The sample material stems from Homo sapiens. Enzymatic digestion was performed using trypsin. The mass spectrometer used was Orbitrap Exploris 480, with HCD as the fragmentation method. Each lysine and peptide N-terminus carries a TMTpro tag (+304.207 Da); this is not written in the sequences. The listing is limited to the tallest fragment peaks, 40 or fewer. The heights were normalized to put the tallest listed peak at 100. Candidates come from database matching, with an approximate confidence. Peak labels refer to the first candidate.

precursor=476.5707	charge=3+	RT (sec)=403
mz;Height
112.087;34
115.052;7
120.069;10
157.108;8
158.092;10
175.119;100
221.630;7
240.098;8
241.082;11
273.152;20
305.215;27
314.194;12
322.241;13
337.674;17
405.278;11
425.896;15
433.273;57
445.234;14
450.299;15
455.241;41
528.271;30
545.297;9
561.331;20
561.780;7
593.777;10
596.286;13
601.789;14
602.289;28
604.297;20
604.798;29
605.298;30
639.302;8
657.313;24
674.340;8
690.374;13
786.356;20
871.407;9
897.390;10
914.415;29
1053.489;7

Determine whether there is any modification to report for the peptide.
Yes, record oxidation on M5.

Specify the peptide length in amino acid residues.
8 residues in total.

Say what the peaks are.
y(1) +R = 175.119, b(1) +Q = 433.273, b(2) +Q = 561.331, b(3) +E = 690.374, y(1)-18 = 157.108, y(1)-17 = 158.092, y(2)-17 = 314.194, y(3)-17 = 445.234, y(4)-64 = 545.297, y(5)-64 = 674.340, a(1) = 405.278, parent-64(3+) = 455.241, imm. R-17 = 112.087, intact tag = 305.215

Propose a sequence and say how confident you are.
QQEEM[+15.9949]MRR [95%]

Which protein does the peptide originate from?
Non-POU domain-containing octamer-binding protein (NONO, Q15233), residues 358 to 365.